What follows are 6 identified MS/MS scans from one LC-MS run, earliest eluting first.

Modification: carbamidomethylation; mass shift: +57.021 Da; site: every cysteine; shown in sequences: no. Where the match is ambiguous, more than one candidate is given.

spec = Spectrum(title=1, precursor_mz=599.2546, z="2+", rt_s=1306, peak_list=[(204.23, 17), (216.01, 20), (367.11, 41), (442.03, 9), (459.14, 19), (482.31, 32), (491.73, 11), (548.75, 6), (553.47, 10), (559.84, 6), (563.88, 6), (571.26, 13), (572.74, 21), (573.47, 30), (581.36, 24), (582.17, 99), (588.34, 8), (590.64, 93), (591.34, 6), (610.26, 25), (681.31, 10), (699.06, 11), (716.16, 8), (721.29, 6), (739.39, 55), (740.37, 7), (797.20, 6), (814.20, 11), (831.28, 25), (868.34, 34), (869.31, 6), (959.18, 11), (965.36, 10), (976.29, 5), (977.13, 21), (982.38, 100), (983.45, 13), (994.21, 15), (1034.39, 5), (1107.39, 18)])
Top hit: TNNEEQDYGK
Conf.: almost certain
Not ruled out: none
Identified fragments:
m/z 204.23: y2
m/z 367.11: y3
m/z 482.31: y4
m/z 610.26: y5
m/z 739.39: y6
m/z 868.34: y7
m/z 982.38: y8
m/z 491.73: y8++
m/z 548.75: y9++
m/z 216.01: b2
m/z 459.14: b4
m/z 588.34: b5
m/z 716.16: b6
m/z 831.28: b7
m/z 994.21: b8
m/z 721.29: y6-H2O
m/z 965.36: y8-NH3
m/z 442.03: b4-NH3
m/z 571.26: b5-NH3
m/z 814.20: b7-NH3
m/z 976.29: b8-H2O
m/z 1034.39: b9-NH3
m/z 590.64: precursor-H2O++
m/z 740.37: y6 iso1
m/z 869.31: y7 iso1
m/z 983.45: y8 iso1

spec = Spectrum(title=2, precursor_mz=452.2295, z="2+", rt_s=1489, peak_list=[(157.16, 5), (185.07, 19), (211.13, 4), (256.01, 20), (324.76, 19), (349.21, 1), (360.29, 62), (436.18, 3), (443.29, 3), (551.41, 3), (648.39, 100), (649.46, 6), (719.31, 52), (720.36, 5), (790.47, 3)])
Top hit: LAAPDSSSR
Conf.: almost certain
Not ruled out: none
Identified fragments:
m/z 349.21: y3
m/z 436.18: y4
m/z 551.41: y5
m/z 648.39: y6
m/z 324.76: y6++
m/z 719.31: y7
m/z 360.29: y7++
m/z 790.47: y8
m/z 185.07: b2
m/z 256.01: b3
m/z 443.29: precursor-H2O++
m/z 649.46: y6 iso1
m/z 720.36: y7 iso1

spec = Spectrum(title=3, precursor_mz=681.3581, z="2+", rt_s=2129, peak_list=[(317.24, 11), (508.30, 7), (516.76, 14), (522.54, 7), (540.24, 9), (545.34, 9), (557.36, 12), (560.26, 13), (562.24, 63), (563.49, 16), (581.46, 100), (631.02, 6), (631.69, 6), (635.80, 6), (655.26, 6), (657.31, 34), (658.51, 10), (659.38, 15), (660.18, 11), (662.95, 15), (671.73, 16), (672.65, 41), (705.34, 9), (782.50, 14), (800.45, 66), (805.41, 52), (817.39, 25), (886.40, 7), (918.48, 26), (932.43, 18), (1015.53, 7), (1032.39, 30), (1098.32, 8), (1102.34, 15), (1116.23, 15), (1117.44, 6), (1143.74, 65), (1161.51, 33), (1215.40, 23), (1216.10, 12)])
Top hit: TVENLKDCGVVK
Conf.: almost certain
Not ruled out: none
Identified fragments:
m/z 562.24: y5
m/z 805.41: y7
m/z 918.48: y8
m/z 1032.39: y9
m/z 516.76: y9++
m/z 1161.51: y10
m/z 581.46: y10++
m/z 631.02: y11++
m/z 557.36: b5
m/z 800.45: b7
m/z 1215.40: b11
m/z 545.34: y5-NH3
m/z 659.38: y6-H2O
m/z 1015.53: y9-NH3
m/z 540.24: b5-NH3
m/z 782.50: b7-H2O
m/z 1098.32: b10-H2O
m/z 932.43: a8
m/z 672.65: precursor-H2O++

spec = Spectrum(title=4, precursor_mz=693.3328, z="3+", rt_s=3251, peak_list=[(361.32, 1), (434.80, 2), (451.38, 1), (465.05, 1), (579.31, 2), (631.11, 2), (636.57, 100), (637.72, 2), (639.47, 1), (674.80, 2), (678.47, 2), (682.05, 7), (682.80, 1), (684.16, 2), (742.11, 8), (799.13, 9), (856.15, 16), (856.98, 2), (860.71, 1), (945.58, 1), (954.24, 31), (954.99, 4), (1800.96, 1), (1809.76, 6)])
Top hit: GNPVNNPFNQQFPHPENK
Conf.: highly likely
Not ruled out: none
Identified fragments:
m/z 434.80: y7++
m/z 742.11: y12++
m/z 799.13: y13++
m/z 856.15: y14++
m/z 1809.76: y15
m/z 954.24: y16++
m/z 636.57: y16+++
m/z 674.80: y17+++

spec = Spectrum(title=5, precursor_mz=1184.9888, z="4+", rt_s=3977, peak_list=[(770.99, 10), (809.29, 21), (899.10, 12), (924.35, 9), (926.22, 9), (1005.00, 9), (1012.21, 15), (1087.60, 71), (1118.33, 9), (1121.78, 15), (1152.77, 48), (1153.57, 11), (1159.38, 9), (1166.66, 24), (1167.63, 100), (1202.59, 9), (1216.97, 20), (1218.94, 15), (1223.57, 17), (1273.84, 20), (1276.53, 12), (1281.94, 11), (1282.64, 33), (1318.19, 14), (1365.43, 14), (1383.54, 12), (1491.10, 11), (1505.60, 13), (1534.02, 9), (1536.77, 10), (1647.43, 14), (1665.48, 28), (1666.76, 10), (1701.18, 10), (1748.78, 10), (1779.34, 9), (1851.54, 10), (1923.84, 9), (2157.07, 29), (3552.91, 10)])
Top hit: NSINCPVCQCDGPYGM[Oxidation]CQFVCPPQNCQLLANNDPNCQYK
Conf.: highly likely
Not ruled out: none
Identified fragments:
m/z 809.29: y6
m/z 924.35: y7
m/z 1223.57: y10
m/z 1087.60: y18++
m/z 1167.63: y19++
m/z 1216.97: y20++
m/z 1536.77: y25++
m/z 1666.76: y27++
m/z 1665.48: b14
m/z 1202.59: b20++
m/z 1282.64: b21++
m/z 1701.18: b28++
m/z 2157.07: y18-NH3
m/z 1647.43: b14-H2O
m/z 1748.78: b29-H2O++
m/z 1152.77: b19++ or y9
m/z 1851.54: y15 or b16-H2O

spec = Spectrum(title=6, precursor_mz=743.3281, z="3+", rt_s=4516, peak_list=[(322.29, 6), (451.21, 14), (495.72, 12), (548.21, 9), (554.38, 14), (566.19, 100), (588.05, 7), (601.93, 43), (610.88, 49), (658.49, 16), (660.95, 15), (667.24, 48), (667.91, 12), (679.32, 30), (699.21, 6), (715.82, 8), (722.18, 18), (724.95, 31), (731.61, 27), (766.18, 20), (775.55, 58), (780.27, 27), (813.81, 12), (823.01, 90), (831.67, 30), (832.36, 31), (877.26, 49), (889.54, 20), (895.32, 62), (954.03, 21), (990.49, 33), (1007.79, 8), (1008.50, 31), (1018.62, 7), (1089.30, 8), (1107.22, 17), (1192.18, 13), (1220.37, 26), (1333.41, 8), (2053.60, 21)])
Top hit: DDVRDM[Oxidation]EETILDTLDEM[Oxidation]R
Conf.: almost certain
Not ruled out: none
Identified fragments:
m/z 322.29: y2
m/z 451.21: y3
m/z 566.19: y4
m/z 679.32: y5
m/z 780.27: y6
m/z 895.32: y7
m/z 1008.50: y8
m/z 877.26: b7
m/z 1107.22: b9
m/z 554.38: b9++
m/z 1220.37: b10
m/z 610.88: b10++
m/z 1333.41: b11
m/z 667.24: b11++
m/z 724.95: b12++
m/z 775.55: b13++
m/z 832.36: b14++
m/z 889.54: b15++
m/z 954.03: b16++
m/z 2053.60: b17
m/z 548.21: y4-H2O
m/z 1089.30: b9-H2O
m/z 601.93: b10-H2O++
m/z 658.49: b11-H2O++
m/z 715.82: b12-H2O++
m/z 766.18: b13-H2O++
m/z 823.01: b14-H2O++
m/z 1018.62: b17-H2O++
m/z 990.49: y16-H2O++ or y8-H2O

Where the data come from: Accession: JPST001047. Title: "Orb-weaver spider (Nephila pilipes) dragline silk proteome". The sample derives from Nephila pilipes. Sample conditions: material: dragline silk. Cleavage enzyme: trypsin. Measured on LTQ Orbitrap. Fragments were measured at unit resolution, so match them within 0.5 m/z.